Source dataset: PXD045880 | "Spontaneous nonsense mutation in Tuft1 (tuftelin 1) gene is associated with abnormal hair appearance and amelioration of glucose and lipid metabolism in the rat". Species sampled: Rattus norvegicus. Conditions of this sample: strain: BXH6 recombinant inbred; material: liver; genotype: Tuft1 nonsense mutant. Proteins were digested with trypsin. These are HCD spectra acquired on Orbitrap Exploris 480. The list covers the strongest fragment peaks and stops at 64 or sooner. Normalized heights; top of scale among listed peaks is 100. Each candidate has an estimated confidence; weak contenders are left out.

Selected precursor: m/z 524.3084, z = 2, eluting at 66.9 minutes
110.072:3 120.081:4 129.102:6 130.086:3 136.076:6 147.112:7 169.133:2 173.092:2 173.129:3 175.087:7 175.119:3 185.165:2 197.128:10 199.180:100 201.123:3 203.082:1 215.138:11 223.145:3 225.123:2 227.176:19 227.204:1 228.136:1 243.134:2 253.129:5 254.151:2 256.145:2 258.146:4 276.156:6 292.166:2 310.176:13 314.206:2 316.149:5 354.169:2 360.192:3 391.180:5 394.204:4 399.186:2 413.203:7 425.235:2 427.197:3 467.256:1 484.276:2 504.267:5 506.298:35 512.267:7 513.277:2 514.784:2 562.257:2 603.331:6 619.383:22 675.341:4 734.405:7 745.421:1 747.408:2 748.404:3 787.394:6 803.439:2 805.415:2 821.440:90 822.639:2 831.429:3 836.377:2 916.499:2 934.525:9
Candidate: LISDLPVYK, 0.99
Modifications: none
Molecular formula: C50H82N10O14
Precursor mass error: +1.0 ppm
Intensity explained: 73%
Bonds covered: 7 of 8
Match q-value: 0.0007
Observed mass: 1046.602 Da
Order not shown by the fragments: P6-V7
What each peak is: 147.112: y1 | 310.176: y2 | 506.298: y4 | 619.383: y5 | 734.405: y6 | 821.440: y7 | 934.525: y8 | 227.176: b2 | 314.206: b3 | 129.102: y1-H2O | 130.086: y1-NH3 | 292.166: y2-H2O | 803.439: y7-H2O | 199.180: a2 | 169.133: internal-PV-CO | 173.129: internal-IS-CO | 197.128: internal-PV | 201.123: internal-IS | 316.149: internal-ISD | 360.192: internal-PVY | 413.203: internal-SDLP | 136.076: immonium Y